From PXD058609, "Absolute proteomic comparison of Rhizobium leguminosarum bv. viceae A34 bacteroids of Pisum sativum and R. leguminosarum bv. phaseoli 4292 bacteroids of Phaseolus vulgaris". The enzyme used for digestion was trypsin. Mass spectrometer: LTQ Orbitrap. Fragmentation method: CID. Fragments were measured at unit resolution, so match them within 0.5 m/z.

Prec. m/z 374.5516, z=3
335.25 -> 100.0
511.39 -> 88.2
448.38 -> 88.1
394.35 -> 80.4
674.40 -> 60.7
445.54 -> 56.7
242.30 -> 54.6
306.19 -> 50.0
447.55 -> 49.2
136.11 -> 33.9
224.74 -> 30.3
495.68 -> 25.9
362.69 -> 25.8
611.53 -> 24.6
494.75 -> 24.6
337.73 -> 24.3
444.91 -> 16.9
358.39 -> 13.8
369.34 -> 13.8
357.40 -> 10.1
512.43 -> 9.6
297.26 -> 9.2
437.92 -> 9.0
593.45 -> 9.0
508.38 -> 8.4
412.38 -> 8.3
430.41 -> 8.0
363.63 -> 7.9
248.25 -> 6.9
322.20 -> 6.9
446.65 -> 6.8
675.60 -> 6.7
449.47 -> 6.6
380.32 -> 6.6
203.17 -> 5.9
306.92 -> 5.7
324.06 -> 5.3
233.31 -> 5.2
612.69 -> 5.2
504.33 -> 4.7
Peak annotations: 136.11 (immonium Y); 224.74 (y4^2); 248.25 (y2); 297.26 (b2-H2O or y5-H2O^2); 306.19 (y5^2); 335.25 (y3); 337.73 (b5^2); 394.35 (b6^2); 412.38 (b3); 430.41 (y4-H2O); 437.92 (b7^2); 448.38 (y4); 449.47 (y4 13C); 511.39 (b4); 512.43 (b4 13C); 611.53 (y5); 612.69 (y5 13C); 674.40 (b5)
Top candidate: KWPVYLSTK (very strong, 99%)
Modifications: none
Formula: C55H84N12O13
Theoretical neutral mass: 1120.6281 Da
Precursor mass error: +4.4 ppm
Intensity explained: 63%
Backbone bonds with an ion: 5 of 8
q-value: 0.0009
Stretches of unproven order: K1-P3, T8-K9